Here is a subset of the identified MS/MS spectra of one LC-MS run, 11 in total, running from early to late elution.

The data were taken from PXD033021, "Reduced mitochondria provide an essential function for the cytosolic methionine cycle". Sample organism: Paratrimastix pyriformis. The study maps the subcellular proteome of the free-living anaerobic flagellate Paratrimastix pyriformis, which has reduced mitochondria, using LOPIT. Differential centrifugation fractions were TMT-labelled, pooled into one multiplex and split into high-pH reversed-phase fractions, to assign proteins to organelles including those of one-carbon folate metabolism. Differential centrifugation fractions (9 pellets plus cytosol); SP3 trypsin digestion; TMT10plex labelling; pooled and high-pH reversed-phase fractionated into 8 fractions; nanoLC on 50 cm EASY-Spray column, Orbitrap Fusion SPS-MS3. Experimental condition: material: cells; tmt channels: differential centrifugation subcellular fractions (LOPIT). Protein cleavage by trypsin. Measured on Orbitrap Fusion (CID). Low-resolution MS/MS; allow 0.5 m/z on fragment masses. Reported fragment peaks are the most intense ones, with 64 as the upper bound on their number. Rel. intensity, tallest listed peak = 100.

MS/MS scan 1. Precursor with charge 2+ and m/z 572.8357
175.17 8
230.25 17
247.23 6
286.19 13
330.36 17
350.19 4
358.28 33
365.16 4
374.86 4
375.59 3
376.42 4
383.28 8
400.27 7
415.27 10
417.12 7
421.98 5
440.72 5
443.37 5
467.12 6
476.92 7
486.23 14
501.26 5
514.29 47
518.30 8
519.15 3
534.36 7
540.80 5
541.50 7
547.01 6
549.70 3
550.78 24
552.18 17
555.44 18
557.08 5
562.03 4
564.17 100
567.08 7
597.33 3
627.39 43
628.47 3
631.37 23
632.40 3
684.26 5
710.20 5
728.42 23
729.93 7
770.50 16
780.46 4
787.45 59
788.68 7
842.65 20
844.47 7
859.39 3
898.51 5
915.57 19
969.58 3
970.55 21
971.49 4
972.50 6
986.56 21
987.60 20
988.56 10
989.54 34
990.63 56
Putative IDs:
  [TMT6plex]-QGVLTNQR: near certain
Modifications: a TMT 6/10/11-plex tag on the N-terminus
Precursor error: +0.5 ppm
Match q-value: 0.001
Source protein: 40S ribosomal protein S6 (PAPYR_10162, A0ABQ8UC79)
Protein's organism: Paratrimastix pyriformis
Measured neutral mass: 1143.657 Da
Peak assignments: 175.17 = y(1); 286.19 = y(2)-NH3; 330.36 = a(1); 358.28 = b(1); 400.27 = y(3)-NH3; 415.27 = b(2); 417.12 = y(3); 486.23 = a(3); 501.26 = y(4)-NH3; 514.29 = b(3); 518.30 = y(4); 519.15 = y(4) M+1; 564.17 = parent-H2O^2; 627.39 = b(4); 628.47 = b(4) M+1; 631.37 = y(5); 632.40 = y(5) M+1; 728.42 = b(5); 770.50 = y(7)-NH3; 787.45 = y(7); 970.55 = b(7); 971.49 = b(7) M+1

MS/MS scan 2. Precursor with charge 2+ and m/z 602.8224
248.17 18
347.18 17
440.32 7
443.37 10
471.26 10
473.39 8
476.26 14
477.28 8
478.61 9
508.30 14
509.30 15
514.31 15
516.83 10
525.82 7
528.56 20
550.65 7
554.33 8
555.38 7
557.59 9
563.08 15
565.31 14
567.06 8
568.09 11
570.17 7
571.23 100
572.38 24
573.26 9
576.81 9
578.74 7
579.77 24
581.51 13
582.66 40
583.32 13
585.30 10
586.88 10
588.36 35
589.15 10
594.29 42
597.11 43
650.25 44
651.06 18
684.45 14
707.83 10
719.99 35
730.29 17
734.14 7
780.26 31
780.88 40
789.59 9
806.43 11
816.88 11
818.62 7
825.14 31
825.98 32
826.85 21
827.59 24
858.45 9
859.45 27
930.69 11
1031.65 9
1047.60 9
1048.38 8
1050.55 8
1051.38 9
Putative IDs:
  [TMT6plex]-GIAEEEATR: very likely
Modifications: a TMT 6/10/11-plex tag on the N-terminus
Precursor error: +0.4 ppm
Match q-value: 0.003
Source protein: SPFH domain/Band 7 family protein (PAPYR_3685, A0ABQ8UNB1)
Protein's organism: Paratrimastix pyriformis
Measured neutral mass: 1203.630 Da
Peak assignments: 347.18 = y(3); 443.37 = a(3); 471.26 = b(3); 476.26 = y(4); 594.29 = parent-H2O^2; 734.14 = y(6); 858.45 = b(6)

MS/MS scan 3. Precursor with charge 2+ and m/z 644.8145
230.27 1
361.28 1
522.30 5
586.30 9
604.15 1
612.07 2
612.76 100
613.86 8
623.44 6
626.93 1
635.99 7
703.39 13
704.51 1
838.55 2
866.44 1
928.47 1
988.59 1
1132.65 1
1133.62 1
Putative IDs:
  [TMT6plex]-MLNDYM[Oxidation]TR: very likely
Modifications: a TMT 6/10/11-plex tag on the N-terminus and oxidation on M6
Precursor error: -0.8 ppm
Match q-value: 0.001
Source protein: NAD+ synthase (PAPYR_668, A0ABQ8UYM3)
Protein's organism: Paratrimastix pyriformis
Measured neutral mass: 1287.614 Da
Peak assignments: 361.28 = b(1); 586.30 = y(4); 635.99 = parent-H2O^2; 703.39 = b(4); 704.51 = b(4) M+1; 866.44 = b(5)

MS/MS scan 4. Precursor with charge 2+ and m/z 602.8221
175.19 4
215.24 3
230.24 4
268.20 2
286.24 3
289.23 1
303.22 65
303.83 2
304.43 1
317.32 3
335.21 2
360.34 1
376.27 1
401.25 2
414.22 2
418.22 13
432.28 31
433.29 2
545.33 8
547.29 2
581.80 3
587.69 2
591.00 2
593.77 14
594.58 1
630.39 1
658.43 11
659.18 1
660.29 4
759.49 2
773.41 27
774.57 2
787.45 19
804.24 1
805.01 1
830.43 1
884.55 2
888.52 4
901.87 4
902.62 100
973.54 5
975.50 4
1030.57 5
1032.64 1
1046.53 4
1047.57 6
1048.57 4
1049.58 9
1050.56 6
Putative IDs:
  [TMT6plex]-SDLLEDAGR: near certain
Modifications: a TMT 6/10/11-plex tag on the N-terminus
Precursor error: -0.1 ppm
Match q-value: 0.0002
Source protein: Xanthine dehydrogenase (PAPYR_7178, A0ABQ8UI25)
Protein's organism: Paratrimastix pyriformis
Measured neutral mass: 1203.630 Da
Peak assignments: 175.19 = y(1); 215.24 = y(2)-NH3; 286.24 = y(3)-NH3; 303.22 = y(3); 317.32 = b(1); 418.22 = y(4); 432.28 = b(2); 433.29 = b(2) M+1; 545.33 = b(3); 547.29 = y(5); 593.77 = parent-H2O^2; 658.43 = b(4); 660.29 = y(6); 773.41 = y(7); 774.57 = y(7) M+1; 787.45 = b(5); 888.52 = y(8); 902.62 = b(6); 973.54 = b(7); 1030.57 = b(8)

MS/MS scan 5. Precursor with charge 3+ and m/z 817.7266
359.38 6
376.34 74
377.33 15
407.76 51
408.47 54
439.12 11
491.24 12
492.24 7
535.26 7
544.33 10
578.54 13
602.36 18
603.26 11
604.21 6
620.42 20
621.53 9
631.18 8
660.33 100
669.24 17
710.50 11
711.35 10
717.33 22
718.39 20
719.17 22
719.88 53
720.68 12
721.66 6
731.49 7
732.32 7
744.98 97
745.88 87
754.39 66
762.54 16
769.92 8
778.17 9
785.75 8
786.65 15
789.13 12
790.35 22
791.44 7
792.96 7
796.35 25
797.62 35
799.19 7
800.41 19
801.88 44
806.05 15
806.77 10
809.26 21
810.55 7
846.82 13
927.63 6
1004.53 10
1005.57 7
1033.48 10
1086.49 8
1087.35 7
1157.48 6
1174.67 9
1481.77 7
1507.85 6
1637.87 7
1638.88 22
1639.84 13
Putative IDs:
  [TMT6plex]-DGSYM[Oxidation]DTASYTSLPPEDK[TMT6plex]: near certain
Modifications: a TMT 6/10/11-plex tag on the N-terminus, oxidation on M5 and a TMT 6/10/11-plex tag on K18
Precursor error: +0.6 ppm
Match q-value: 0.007
Source protein: Glutamine synthetase (PAPYR_6825, A0ABQ8UJ02)
Protein's organism: Paratrimastix pyriformis
Measured neutral mass: 2450.158 Da
Peak assignments: 376.34 = y(1); 377.33 = y(1) M+1; 407.76 = y(5)^2; 491.24 = y(2); 578.54 = b(9)-H2O^2; 602.36 = y(3)-H2O; 620.42 = y(3); 621.53 = y(3) M+1; 669.24 = b(10)^2; 717.33 = y(4); 719.17 = y(11)^2; 796.35 = y(5)-H2O; 799.19 = b(5); 810.55 = b(13)-H2O^2; 927.63 = y(6); 1086.49 = b(8); 1087.35 = b(8) M+1; 1637.87 = b(13)

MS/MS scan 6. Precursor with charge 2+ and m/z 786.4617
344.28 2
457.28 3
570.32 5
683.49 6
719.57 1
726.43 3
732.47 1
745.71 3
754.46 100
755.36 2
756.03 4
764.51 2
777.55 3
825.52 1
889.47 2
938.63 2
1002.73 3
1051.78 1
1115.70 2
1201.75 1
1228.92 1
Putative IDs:
  [TMT6plex]-NLILVGGM[Oxidation]GTPVR: very likely
Modifications: a TMT 6/10/11-plex tag on the N-terminus and oxidation on M8
Precursor error: +1.3 ppm
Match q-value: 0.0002
Source protein: Uncharacterized protein (PAPYR_6508, A0ABQ8UHC5)
Protein's organism: Paratrimastix pyriformis
Measured neutral mass: 1570.909 Da
Peak assignments: 344.28 = b(1); 457.28 = b(2); 570.32 = b(3); 683.49 = b(4); 754.46 = a(5); 777.55 = parent-H2O^2; 1002.73 = y(10); 1201.75 = b(10)

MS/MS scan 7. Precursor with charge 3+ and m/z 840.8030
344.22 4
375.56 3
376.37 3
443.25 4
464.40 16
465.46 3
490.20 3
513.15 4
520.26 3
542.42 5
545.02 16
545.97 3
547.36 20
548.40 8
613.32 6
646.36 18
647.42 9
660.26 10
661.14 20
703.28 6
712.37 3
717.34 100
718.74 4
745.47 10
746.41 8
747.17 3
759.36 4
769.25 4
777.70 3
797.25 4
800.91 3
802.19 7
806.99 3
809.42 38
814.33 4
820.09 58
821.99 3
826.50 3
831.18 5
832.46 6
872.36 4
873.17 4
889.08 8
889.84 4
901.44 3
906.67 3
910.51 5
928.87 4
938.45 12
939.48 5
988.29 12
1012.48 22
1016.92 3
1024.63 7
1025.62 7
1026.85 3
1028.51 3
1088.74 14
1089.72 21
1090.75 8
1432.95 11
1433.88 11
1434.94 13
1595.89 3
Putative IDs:
  [TMT6plex]-QK[TMT6plex]PDTC[Carbamidomethyl]MIPM[Oxidation]VVVGNK[TMT6plex]: near certain
Modifications: a TMT 6/10/11-plex tag on the N-terminus, a TMT 6/10/11-plex tag on K2, carbamidomethylation on C6, oxidation on M10 and a TMT 6/10/11-plex tag on K16
Precursor error: -0.4 ppm
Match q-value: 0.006
Source protein: Ras-related protein Rap-1 (PAPYR_7758, A0ABQ8UHZ1)
Protein's organism: Paratrimastix pyriformis
Measured neutral mass: 2519.387 Da
Peak assignments: 464.40 = b(4)^2; 490.20 = y(2); 545.02 = y(8)^2; 547.36 = y(3); 548.40 = y(3) M+1; 646.36 = y(4); 647.42 = y(4) M+1; 660.26 = b(7)^2; 717.34 = b(8)^2; 745.47 = y(5); 826.50 = y(6)-H2O; 910.51 = b(4)-NH3; 938.45 = b(12)^2; 1028.51 = b(5); 1088.74 = y(8); 1432.95 = b(8); 1433.88 = b(8) M+1

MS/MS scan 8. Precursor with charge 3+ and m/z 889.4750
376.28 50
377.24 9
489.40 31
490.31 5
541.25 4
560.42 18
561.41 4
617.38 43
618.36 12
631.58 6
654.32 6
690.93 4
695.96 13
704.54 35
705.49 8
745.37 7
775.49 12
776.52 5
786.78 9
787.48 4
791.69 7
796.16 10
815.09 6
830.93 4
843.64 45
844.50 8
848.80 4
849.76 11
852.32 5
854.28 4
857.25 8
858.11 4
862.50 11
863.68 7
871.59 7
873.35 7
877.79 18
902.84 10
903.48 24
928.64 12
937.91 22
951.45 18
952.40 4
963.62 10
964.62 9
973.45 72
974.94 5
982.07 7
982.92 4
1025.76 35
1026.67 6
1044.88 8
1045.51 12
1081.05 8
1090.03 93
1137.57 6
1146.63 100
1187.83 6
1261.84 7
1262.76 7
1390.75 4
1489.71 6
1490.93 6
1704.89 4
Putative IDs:
  [TMT6plex]-GASTSASC[Carbamidomethyl]PNVEVTLTSASGAIK[TMT6plex]: near certain
Modifications: a TMT 6/10/11-plex tag on the N-terminus, carbamidomethylation on C8 and a TMT 6/10/11-plex tag on K23
Precursor error: +1.2 ppm
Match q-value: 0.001
Source protein: Adhesin domain-containing protein (PAPYR_2021, A0ABQ8USE1)
Protein's organism: Paratrimastix pyriformis
Measured neutral mass: 2665.403 Da
Peak assignments: 376.28 = y(1); 377.24 = y(1) M+1; 489.40 = y(2); 490.31 = y(2) M+1; 560.42 = y(3); 561.41 = y(3) M+1; 617.38 = y(4); 618.36 = y(4) M+1; 695.96 = b(12)^2; 704.54 = y(5); 705.49 = y(5) M+1; 745.37 = b(13)^2; 775.49 = y(6); 776.52 = y(6) M+1; 786.78 = b(14)-H2O^2; 796.16 = b(14)^2; 843.64 = b(15)-H2O^2; 849.76 = y(15)-H2O^2; 862.50 = y(7); 863.68 = y(7) M+1; 902.84 = b(16)^2; 951.45 = b(8); 952.40 = b(8) M+1; 963.62 = y(8); 1025.76 = b(19)^2; 1045.51 = b(20)-H2O^2 or b(20)-NH3^2; 1090.03 = b(21)^2; 1390.75 = b(12); 1489.71 = b(13)

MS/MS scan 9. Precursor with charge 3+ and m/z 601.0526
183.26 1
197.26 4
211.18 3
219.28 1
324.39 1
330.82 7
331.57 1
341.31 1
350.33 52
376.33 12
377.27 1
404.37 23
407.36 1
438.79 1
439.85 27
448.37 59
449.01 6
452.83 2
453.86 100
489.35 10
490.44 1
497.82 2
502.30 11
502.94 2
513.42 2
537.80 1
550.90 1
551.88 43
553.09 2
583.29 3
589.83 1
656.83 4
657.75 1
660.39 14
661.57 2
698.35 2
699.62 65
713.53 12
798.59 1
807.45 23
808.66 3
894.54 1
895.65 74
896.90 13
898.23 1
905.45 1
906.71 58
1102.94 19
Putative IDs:
  [TMT6plex]-ALVM[Oxidation]FVPVPLLK[TMT6plex]: near certain
Modifications: a TMT 6/10/11-plex tag on the N-terminus, oxidation on M4 and a TMT 6/10/11-plex tag on K12
Precursor error: +0.4 ppm
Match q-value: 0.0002
Source protein: 40S ribosomal protein S7 (PAPYR_4824, A0ABQ8UJ93)
Protein's organism: Paratrimastix pyriformis
Measured neutral mass: 1800.136 Da
Peak assignments: 330.82 = b(4)^2; 350.33 = y(4)^2; 376.33 = y(1); 377.27 = y(1) M+1; 404.37 = b(5)^2; 448.37 = y(6)^2; 453.86 = b(6)^2; 489.35 = y(2); 490.44 = y(2) M+1; 502.30 = b(7)^2; 513.42 = b(3); 551.88 = b(8)^2; 656.83 = b(10)^2; 660.39 = b(4); 661.57 = b(4) M+1; 699.62 = y(4); 713.53 = b(11)^2; 807.45 = b(5); 895.65 = y(6); 906.71 = b(6); 1102.94 = b(8)

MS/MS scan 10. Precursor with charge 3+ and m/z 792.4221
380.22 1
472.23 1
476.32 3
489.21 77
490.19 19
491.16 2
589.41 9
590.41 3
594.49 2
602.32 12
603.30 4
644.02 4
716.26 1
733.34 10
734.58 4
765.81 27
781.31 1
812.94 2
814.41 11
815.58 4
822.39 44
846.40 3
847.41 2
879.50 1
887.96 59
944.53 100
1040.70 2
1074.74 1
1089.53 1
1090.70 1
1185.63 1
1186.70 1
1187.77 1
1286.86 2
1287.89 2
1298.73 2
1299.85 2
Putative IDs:
  [TMT6plex]-FVLPGAPEFVNEIMIPC[Carbamidomethyl]GR: near certain
Modifications: a TMT 6/10/11-plex tag on the N-terminus and carbamidomethylation on C17
Precursor error: +2.7 ppm
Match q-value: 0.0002
Source protein: Pyruvate:ferredoxin oxidoreductase (PAPYR_5359, A0ABQ8UHW7)
Protein's organism: Paratrimastix pyriformis
Measured neutral mass: 2374.244 Da
Peak assignments: 476.32 = b(2); 489.21 = y(4); 490.19 = y(4) M+1; 589.41 = b(3); 590.41 = b(3) M+1; 594.49 = b(9)^2; 602.32 = y(5); 603.30 = y(5) M+1; 644.02 = b(10)^2; 733.34 = y(6); 765.81 = b(12)^2; 814.41 = b(6); 815.58 = b(6) M+1; 822.39 = b(13)^2; 846.40 = y(7); 847.41 = y(7) M+1; 887.96 = b(14)^2; 1089.53 = y(9); 1286.86 = b(10); 1287.89 = b(10) M+1

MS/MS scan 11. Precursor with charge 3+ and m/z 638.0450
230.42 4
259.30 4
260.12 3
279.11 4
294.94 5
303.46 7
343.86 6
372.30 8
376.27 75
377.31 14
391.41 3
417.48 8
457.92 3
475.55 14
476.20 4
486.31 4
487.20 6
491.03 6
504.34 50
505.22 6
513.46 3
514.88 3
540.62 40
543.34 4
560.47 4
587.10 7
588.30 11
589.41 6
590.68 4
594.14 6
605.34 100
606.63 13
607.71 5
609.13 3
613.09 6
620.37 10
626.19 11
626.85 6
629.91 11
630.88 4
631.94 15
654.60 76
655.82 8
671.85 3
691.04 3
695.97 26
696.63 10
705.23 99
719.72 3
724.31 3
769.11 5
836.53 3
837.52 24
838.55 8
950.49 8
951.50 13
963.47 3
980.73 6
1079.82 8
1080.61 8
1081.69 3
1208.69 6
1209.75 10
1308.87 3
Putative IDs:
  [TMT6plex]-LFFSILEEVTQK[TMT6plex]: near certain
Modifications: a TMT 6/10/11-plex tag on the N-terminus and a TMT 6/10/11-plex tag on K12
Precursor error: +0.5 ppm
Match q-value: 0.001
Source protein: Nuclear RNA export factor (PAPYR_4148, A0ABQ8UQD8)
Protein's organism: Paratrimastix pyriformis
Measured neutral mass: 1911.113 Da
Peak assignments: 376.27 = y(1); 377.31 = y(1) M+1; 417.48 = y(5)^2; 475.55 = b(6)^2; 486.31 = y(2)-H2O; 504.34 = y(2); 505.22 = y(2) M+1; 540.62 = b(7)^2; 588.30 = y(3)-NH3; 605.34 = y(3); 620.37 = b(3)-NH3; 654.60 = b(9)^2; 695.97 = b(10)-H2O^2; 705.23 = b(10)^2; 724.31 = b(4); 769.11 = b(11)^2; 837.52 = b(5); 838.55 = b(5) M+1; 950.49 = b(6); 1079.82 = b(7); 1208.69 = b(8)